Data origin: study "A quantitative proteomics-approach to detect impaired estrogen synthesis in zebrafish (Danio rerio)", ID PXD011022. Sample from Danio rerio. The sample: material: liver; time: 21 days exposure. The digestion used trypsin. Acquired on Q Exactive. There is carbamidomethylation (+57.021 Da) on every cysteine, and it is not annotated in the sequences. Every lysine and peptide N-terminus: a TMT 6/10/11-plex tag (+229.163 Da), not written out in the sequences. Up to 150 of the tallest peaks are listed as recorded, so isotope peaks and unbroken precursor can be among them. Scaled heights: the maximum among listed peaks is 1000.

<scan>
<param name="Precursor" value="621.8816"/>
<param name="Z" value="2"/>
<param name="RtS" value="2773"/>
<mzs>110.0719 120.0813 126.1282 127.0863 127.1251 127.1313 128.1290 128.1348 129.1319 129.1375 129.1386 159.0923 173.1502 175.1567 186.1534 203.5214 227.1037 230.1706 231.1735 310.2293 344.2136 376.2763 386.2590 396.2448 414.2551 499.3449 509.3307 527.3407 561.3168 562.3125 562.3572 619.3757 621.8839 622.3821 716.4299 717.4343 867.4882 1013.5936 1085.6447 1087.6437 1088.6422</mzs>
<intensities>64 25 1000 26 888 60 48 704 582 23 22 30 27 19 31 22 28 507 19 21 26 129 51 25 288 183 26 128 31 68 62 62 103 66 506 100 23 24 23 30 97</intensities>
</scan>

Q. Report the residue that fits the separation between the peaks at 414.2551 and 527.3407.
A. The observed gap, 113.0856, agrees with the residue mass of leucine or isoleucine (L/I), 113.0841.

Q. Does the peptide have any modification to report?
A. Modifications to report: none.

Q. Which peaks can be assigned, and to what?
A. 376.2763 -> y1, 562.3572 -> y2, 619.3757 -> y3, 716.4299 -> y4, 414.2551 -> b2, 527.3407 -> b3, 867.4882 -> b6, 396.2448 -> b2-18, 509.3307 -> b3-18, 386.2590 -> a2, 499.3449 -> a3, 621.8839 -> p^2, 159.0923 -> immonium W, 230.1706 -> whole tag, 126.1282 -> tag reporter, 127.1251 -> tag reporter, 127.1313 -> tag reporter, 128.1290 -> tag reporter, 128.1348 -> tag reporter, 129.1319 -> tag reporter, 129.1375 -> tag reporter, 129.1386 -> tag reporter, 231.1735 -> whole tag iso1, 622.3821 -> p^2 iso1, 717.4343 -> y4 iso1

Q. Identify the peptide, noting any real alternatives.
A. PSLPGWK
Match probability: 98%

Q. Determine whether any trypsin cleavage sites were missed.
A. None present.

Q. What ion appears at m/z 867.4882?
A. m/z 867.4882, ion b6, the first 6 residues (PSLPGW), charge 1+.